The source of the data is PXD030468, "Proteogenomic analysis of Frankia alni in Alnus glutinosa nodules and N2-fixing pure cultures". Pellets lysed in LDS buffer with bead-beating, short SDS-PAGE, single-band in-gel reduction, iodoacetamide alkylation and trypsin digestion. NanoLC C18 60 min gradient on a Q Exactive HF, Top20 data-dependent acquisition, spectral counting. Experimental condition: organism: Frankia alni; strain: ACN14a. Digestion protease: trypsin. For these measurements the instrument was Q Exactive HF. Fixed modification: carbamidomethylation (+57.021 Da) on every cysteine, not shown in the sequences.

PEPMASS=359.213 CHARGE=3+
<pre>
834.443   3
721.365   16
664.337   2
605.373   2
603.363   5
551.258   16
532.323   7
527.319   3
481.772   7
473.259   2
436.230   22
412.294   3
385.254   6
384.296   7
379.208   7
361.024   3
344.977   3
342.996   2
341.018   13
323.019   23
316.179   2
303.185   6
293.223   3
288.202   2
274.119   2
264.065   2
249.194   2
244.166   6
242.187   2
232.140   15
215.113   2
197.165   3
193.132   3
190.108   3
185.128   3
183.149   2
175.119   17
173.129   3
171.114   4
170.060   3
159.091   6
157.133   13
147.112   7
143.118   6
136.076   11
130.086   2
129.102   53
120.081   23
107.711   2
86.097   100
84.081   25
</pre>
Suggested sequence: IKIGIN(deam)GFGR - 0.99
Formula: C49H82N14O13
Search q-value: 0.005
Matched peaks:
<pre>
834.443   3 y8
721.365   16 y7
664.337   2 y6
605.373   2 ?
603.363   5 ?
551.258   16 y5
532.323   7 ?
527.319   3 ?
481.772   7 y9++
473.259   2 y9-NH3++
436.230   22 y4
412.294   3 b4
385.254   6 ?
384.296   7 a4
379.208   7 y3
361.024   3 ?
344.977   3 ?
342.996   2 ?
341.018   13 ?
323.019   23 ?
316.179   2 ?
303.185   6 ?
293.223   3 ?
288.202   2 ?
274.119   2 ?
264.065   2 ?
249.194   2 ?
244.166   6 ?
242.187   2 b2
232.140   15 y2
215.113   2 y2-NH3
197.165   3 ?
193.132   3 ?
190.108   3 y3++
185.128   3 ?
183.149   2 ?
175.119   17 y1
173.129   3 ?
171.114   4 internal-IG
170.060   3 ?
159.091   6 ?
157.133   13 ?
147.112   7 ?
143.118   6 internal-IG-CO
136.076   11 ?
130.086   2 ?
129.102   53 ?
120.081   23 F immonium
107.711   2 ?
86.097   100 L/I immonium
84.081   25 K-NH3 immonium
</pre>